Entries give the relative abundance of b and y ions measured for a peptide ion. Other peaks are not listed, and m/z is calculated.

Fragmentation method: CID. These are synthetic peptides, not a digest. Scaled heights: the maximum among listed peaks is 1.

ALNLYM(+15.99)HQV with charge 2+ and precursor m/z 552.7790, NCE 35
185.128 / 0.11 <b_2>
246.145 / 0.02 <y_2>
299.171 / 0.37 <b_3>
347.155 / 0.01 <y_5++>
383.204 / 0.21 <y_3>
403.697 / 0.02 <y_6++>
412.255 / 0.26 <b_4>
430.210 / 0.02 <b_7++>
460.718 / 0.72 <y_7++>
494.239 / 0.20 <b_8++>
517.260 / 0.13 <y_8++>
530.239 / 0.75 <y_4>
575.319 / 0.09 <b_5>
693.302 / 1.00 <y_5>
722.354 / 0.10 <b_6>
806.387 / 0.28 <y_6>
859.413 / 0.04 <b_7>
920.429 / 0.45 <y_7>
987.472 / 0.01 <b_8>
1033.514 / 0.01 <y_8>

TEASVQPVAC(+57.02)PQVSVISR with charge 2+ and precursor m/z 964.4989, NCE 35
302.135 / 0.02 <b_3>
375.235 / 0.06 <y_3>
389.167 / 0.03 <b_4>
474.303 / 0.02 <y_4>
488.235 / 0.05 <b_5>
523.277 / 0.03 <y_9++>
561.336 / 0.10 <y_5>
608.329 / 0.01 <y_11++>
616.294 / 0.11 <b_6>
656.856 / 0.12 <y_12++>
660.404 / 0.02 <y_6>
713.346 / 0.07 <b_7>
770.419 / 0.04 <y_14++>
788.462 / 0.01 <y_7>
812.415 / 0.07 <b_8>
813.935 / 0.10 <y_15++>
849.454 / 0.20 <y_16++>
883.452 / 0.13 <b_9>
885.515 / 0.36 <y_8>
913.975 / 0.04 <y_17++>
1043.483 / 0.09 <b_10>
1045.546 / 0.23 <y_9>
1116.583 / 0.24 <y_10>
1140.535 / 0.02 <b_11>
1215.651 / 0.02 <y_11>
1268.594 / 0.01 <b_12>
1312.704 / 1.00 <y_12>
1367.662 / 0.07 <b_13>
1440.763 / 0.17 <y_13>
1454.694 / 0.01 <b_14>
1539.831 / 0.01 <y_14>
1666.847 / 0.06 <b_16>
1697.900 / 0.01 <y_16>

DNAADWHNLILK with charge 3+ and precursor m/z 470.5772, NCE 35
147.113 / 0.01 <y_1>
187.144 / 0.01 <y_3++>
230.077 / 0.20 <b_2>
260.197 / 0.01 <y_2>
300.708 / 0.01 <y_5++>
301.114 / 0.08 <b_3>
369.237 / 0.06 <y_6++>
372.151 / 0.02 <b_4>
373.281 / 0.03 <y_3>
405.662 / 0.01 <b_7++>
462.277 / 0.84 <y_7++>
462.683 / 0.84 <b_8++>
486.365 / 0.01 <y_4>
487.178 / 0.08 <b_5>
519.790 / 0.63 <y_8++>
555.309 / 1.00 <y_9++>
575.767 / 0.01 <b_10++>
590.827 / 0.71 <y_10++>
600.408 / 0.03 <y_5>
632.309 / 0.01 <b_11++>
647.849 / 0.12 <y_11++>
673.258 / 0.01 <b_6>
737.467 / 0.02 <y_6>
810.317 / 0.01 <b_7>
923.546 / 0.01 <y_7>
1037.443 / 0.01 <b_9>
1038.573 / 0.01 <y_8>

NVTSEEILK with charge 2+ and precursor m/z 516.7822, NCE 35
147.113 / 0.01 <y_1>
214.119 / 0.23 <b_2>
260.197 / 0.05 <y_2>
315.166 / 0.03 <b_3>
316.187 / 0.02 <y_5++>
373.281 / 0.02 <y_3>
402.198 / 0.02 <b_4>
410.227 / 0.02 <y_7++>
459.761 / 0.02 <y_8++>
502.324 / 0.04 <y_4>
531.241 / 0.02 <b_5>
631.366 / 0.03 <y_5>
660.284 / 0.02 <b_6>
718.398 / 0.13 <y_6>
773.368 / 0.05 <b_7>
819.446 / 1.00 <y_7>
886.452 / 0.05 <b_8>
918.514 / 0.01 <y_8>

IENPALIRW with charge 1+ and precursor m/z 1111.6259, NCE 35
357.177 / 0.01 <b_3>
361.198 / 0.01 <y_2>
454.230 / 0.01 <b_4>
474.282 / 0.02 <y_3>
525.267 / 0.04 <b_5>
587.366 / 0.02 <y_4>
638.351 / 0.10 <b_6>
658.404 / 0.01 <y_5>
751.435 / 0.06 <b_7>
755.456 / 0.16 <y_6>
869.499 / 1.00 <y_7>
907.536 / 0.23 <b_8>
998.542 / 0.01 <y_8>

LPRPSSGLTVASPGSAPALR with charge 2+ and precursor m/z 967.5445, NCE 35
288.203 / 0.01 <y_2>
359.240 / 0.01 <y_3>
367.245 / 0.15 <b_3>
456.293 / 0.14 <y_4>
464.298 / 0.01 <b_4>
513.291 / 0.01 <y_11++>
527.330 / 0.07 <y_5>
540.314 / 0.01 <b_11++>
551.330 / 0.03 <b_5>
563.814 / 0.01 <y_12++>
583.830 / 0.01 <b_12++>
614.362 / 0.04 <y_6>
620.356 / 0.03 <y_13++>
632.356 / 0.01 <b_13++>
638.362 / 0.03 <b_6>
671.383 / 0.05 <y_7>
695.383 / 0.05 <b_7>
704.383 / 0.01 <b_15++>
768.436 / 0.42 <y_8>
784.426 / 0.07 <y_17++>
788.428 / 0.02 <b_17++>
808.468 / 0.06 <b_8>
823.947 / 0.02 <b_18++>
855.468 / 0.26 <y_9>
862.476 / 1.00 <y_18++>
880.489 / 0.03 <b_19++>
909.515 / 0.09 <b_9>
911.003 / 0.12 <y_19++>
926.505 / 0.31 <y_10>
1008.584 / 0.10 <b_10>
1025.574 / 0.16 <y_11>
1079.621 / 0.18 <b_11>
1126.621 / 0.21 <y_12>
1166.653 / 0.30 <b_12>
1239.706 / 0.07 <y_13>
1263.706 / 0.02 <b_13>
1296.727 / 0.12 <y_14>
1320.727 / 0.05 <b_14>
1383.759 / 0.07 <y_15>
1407.759 / 0.08 <b_15>
1470.791 / 0.03 <y_16>
1478.796 / 0.34 <b_16>
1567.844 / 0.90 <y_17>
1575.849 / 0.01 <b_17>
1646.886 / 0.04 <b_18>
1723.945 / 0.01 <y_18>
1759.970 / 0.22 <b_19>

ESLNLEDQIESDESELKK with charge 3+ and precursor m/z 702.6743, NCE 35
217.082 / 0.01 <b_2>
259.171 / 0.01 <y_4++>
275.208 / 0.01 <y_2>
330.166 / 0.01 <b_3>
367.208 / 0.01 <y_6++>
388.292 / 0.01 <y_3>
424.722 / 0.01 <y_7++>
444.209 / 0.01 <b_4>
468.238 / 0.03 <y_8++>
517.334 / 0.01 <y_4>
532.759 / 0.04 <y_9++>
557.293 / 0.01 <b_5>
589.301 / 0.04 <y_10++>
604.366 / 0.01 <y_5>
653.330 / 0.06 <y_11++>
686.336 / 0.01 <b_6>
710.844 / 0.25 <y_12++>
733.409 / 0.01 <y_6>
775.365 / 1.00 <y_13++>
801.362 / 0.01 <b_7>
831.907 / 0.50 <y_14++>
848.436 / 0.01 <y_7>
888.929 / 0.31 <y_15++>
929.421 / 0.01 <b_8>
935.468 / 0.02 <y_8>
945.471 / 0.09 <y_16++>
988.987 / 0.01 <y_17++>
1042.505 / 0.01 <b_9>
1064.511 / 0.01 <y_9>
1171.548 / 0.01 <b_10>
1177.595 / 0.01 <y_10>
1258.580 / 0.01 <b_11>
1373.607 / 0.01 <b_12>
1420.680 / 0.01 <y_12>
1502.649 / 0.01 <b_13>
1718.724 / 0.01 <b_15>
1831.808 / 0.01 <b_16>

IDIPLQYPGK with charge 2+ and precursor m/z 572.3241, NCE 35
204.134 / 0.01 <y_2>
229.118 / 0.06 <b_2>
301.187 / 0.06 <y_3>
342.202 / 0.18 <b_3>
353.200 / 0.01 <y_6++>
401.727 / 0.09 <y_7++>
439.255 / 0.01 <b_4>
458.269 / 0.29 <y_8++>
464.250 / 0.08 <y_4>
515.782 / 0.01 <y_9++>
552.339 / 0.02 <b_5>
592.309 / 0.02 <y_5>
680.398 / 0.05 <b_6>
705.393 / 0.03 <y_6>
802.446 / 1.00 <y_7>
843.461 / 0.06 <b_7>
915.530 / 0.10 <y_8>
940.514 / 0.01 <b_8>
997.535 / 0.01 <b_9>
1030.557 / 0.02 <y_9>

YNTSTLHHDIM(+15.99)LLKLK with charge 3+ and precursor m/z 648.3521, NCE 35
194.650 / 0.01 <y_3++>
251.192 / 0.10 <y_4++>
260.197 / 0.01 <y_2>
278.114 / 0.09 <b_2>
379.161 / 0.04 <b_3>
381.251 / 0.01 <y_6++>
388.292 / 0.02 <y_3>
409.196 / 0.01 <b_7++>
437.793 / 0.06 <y_7++>
466.193 / 0.01 <b_4>
477.725 / 0.02 <b_8++>
495.307 / 0.03 <y_8++>
501.376 / 0.03 <y_4>
535.239 / 0.07 <b_9++>
563.836 / 0.07 <y_9++>
567.241 / 0.03 <b_5>
591.781 / 0.07 <b_10++>
614.460 / 0.05 <y_5>
632.366 / 0.11 <y_10++>
665.298 / 0.04 <b_11++>
680.325 / 0.03 <b_6>
688.908 / 0.09 <y_11++>
721.840 / 0.04 <b_12++>
739.432 / 0.10 <y_12++>
761.495 / 0.06 <y_6>
778.382 / 0.05 <b_13++>
782.948 / 0.39 <y_13++>
817.384 / 0.03 <b_7>
833.471 / 1.00 <y_14++>
842.430 / 0.07 <b_14++>
874.579 / 0.03 <y_7>
890.493 / 0.22 <y_15++>
898.972 / 0.12 <b_15++>
954.443 / 0.01 <b_8>
989.606 / 0.03 <y_8>
1069.470 / 0.03 <b_9>
1126.665 / 0.01 <y_9>
1182.554 / 0.01 <b_10>
1263.724 / 0.01 <y_10>
1442.673 / 0.01 <b_12>

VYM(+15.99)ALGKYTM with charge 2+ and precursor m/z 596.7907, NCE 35
251.106 / 0.07 <y_2>
263.139 / 0.51 <b_2>
300.147 / 0.01 <y_5++>
390.210 / 0.01 <b_7++>
392.207 / 0.01 <y_7++>
410.174 / 0.07 <b_3>
414.169 / 0.04 <y_3>
465.725 / 0.72 <y_8++>
471.741 / 0.01 <b_8++>
481.212 / 0.07 <b_4>
522.265 / 0.23 <b_9++>
542.264 / 0.16 <y_4>
547.256 / 0.12 <y_9++>
651.317 / 0.09 <b_6>
712.370 / 0.08 <y_6>
779.412 / 0.05 <b_7>
783.407 / 0.15 <y_7>
930.442 / 1.00 <y_8>
942.475 / 0.16 <b_8>
1043.523 / 0.20 <b_9>
1093.506 / 0.02 <y_9>

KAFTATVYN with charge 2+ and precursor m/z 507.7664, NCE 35
200.139 / 0.01 <b_2>
260.150 / 0.01 <b_5++>
296.124 / 0.51 <y_2>
347.208 / 0.07 <b_3>
360.208 / 0.01 <b_7++>
395.193 / 0.11 <y_3>
441.740 / 0.09 <b_8++>
448.255 / 0.08 <b_4>
496.240 / 0.24 <y_4>
519.293 / 0.22 <b_5>
567.277 / 0.08 <y_5>
620.340 / 0.15 <b_6>
668.325 / 0.08 <y_6>
719.409 / 0.81 <b_7>
815.393 / 0.03 <y_7>
882.472 / 1.00 <b_8>
886.430 / 0.01 <y_8>

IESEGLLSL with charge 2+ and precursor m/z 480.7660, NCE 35
219.134 / 0.17 <y_2>
243.134 / 0.03 <b_2>
330.166 / 0.02 <b_3>
332.218 / 0.67 <y_3>
445.302 / 0.06 <y_4>
459.209 / 0.13 <b_4>
502.324 / 0.03 <y_5>
516.230 / 0.01 <b_5>
629.314 / 1.00 <b_6>
631.366 / 0.03 <y_6>
718.398 / 0.02 <y_7>
742.398 / 0.20 <b_7>
829.430 / 0.12 <b_8>
847.441 / 0.02 <y_8>